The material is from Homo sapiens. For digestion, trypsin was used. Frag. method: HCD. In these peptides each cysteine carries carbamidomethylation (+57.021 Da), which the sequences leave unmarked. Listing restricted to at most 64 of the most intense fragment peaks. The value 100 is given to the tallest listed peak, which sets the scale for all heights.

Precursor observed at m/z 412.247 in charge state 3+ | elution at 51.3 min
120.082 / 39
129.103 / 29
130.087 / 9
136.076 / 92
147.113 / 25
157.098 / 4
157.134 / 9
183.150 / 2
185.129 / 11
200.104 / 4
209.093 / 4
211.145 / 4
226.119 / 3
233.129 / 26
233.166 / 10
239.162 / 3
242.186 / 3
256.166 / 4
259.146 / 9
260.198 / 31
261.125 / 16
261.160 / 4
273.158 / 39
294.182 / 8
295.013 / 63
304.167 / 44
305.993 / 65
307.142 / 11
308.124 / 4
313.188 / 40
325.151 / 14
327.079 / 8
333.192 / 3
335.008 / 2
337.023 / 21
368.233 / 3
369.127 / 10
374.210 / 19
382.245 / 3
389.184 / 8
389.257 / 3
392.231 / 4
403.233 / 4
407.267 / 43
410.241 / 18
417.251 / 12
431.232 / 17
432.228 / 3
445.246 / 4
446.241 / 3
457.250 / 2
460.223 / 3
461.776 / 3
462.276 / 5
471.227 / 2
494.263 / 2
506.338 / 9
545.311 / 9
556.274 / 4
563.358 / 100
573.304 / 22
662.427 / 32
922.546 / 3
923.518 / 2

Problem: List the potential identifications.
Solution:
- LAQPYVGVFLK: 0.99

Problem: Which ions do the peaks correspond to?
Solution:
mz,ion
120.082,imm F
129.103,y1-H2O
130.087,y1-NH3
136.076,imm Y
147.113,y1
157.098,int VG
157.134,a2
185.129,b2
200.104,int AQ
226.119,int QP
233.129,int PY-CO
233.166,int FL-CO
242.186,y2-H2O
256.166,int VGV
260.198,y2
261.125,int PY
261.160,int FL
304.167,int GVF
313.188,b3
382.245,a4
389.184,int QPY
389.257,y3-H2O
392.231,b4-H2O
403.233,int VGVF
407.267,y3
410.241,b4
417.251,int GVFL
460.223,int AQPY
461.776,y8 2+
506.338,y4
545.311,a5
556.274,b5-NH3
563.358,y5
573.304,b5
662.427,y6
922.546,y8